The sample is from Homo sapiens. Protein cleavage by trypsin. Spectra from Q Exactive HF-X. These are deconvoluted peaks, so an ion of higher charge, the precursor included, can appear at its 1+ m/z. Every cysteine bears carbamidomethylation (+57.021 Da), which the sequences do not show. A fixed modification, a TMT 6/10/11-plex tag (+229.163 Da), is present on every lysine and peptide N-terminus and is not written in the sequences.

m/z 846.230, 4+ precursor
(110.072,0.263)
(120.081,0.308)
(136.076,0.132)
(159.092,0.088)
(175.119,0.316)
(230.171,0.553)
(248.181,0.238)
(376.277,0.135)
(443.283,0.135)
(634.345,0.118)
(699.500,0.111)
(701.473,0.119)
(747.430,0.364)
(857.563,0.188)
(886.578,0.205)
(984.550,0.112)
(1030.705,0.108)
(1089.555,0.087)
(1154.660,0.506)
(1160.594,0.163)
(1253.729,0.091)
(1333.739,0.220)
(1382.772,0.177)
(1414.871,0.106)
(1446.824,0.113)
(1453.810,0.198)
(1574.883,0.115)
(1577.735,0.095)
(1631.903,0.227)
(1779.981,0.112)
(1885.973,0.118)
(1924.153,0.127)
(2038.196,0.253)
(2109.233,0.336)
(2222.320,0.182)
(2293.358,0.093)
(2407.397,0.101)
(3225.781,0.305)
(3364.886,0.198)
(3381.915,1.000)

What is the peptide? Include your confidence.
* KGGPSPGDVEAIKNAIANASTLAEVER (0.99)

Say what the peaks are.
175.119: y1 +R
1089.555: y10
1160.594: y11 +A
701.473: b3 +KGG
443.283: b5(2+) +PS
1154.660: b8 +PGD
1253.729: b9 +V
1382.772: b10 +E
1453.810: b11 +A
1924.153: b13 +IK
2038.196: b14 +N
2109.233: b15 +A
2222.320: b16 +I
2293.358: b17 +A
2407.397: b18 +N
3381.915: precursor
230.171: tag ion

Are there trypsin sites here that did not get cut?
Number missed: 2, directly after K1 and K13.

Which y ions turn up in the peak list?
y1, y10 and y11.

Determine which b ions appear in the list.
b3, b5, b8, b9, b10, b11, b13, b14, b15, b16, b17 and b18.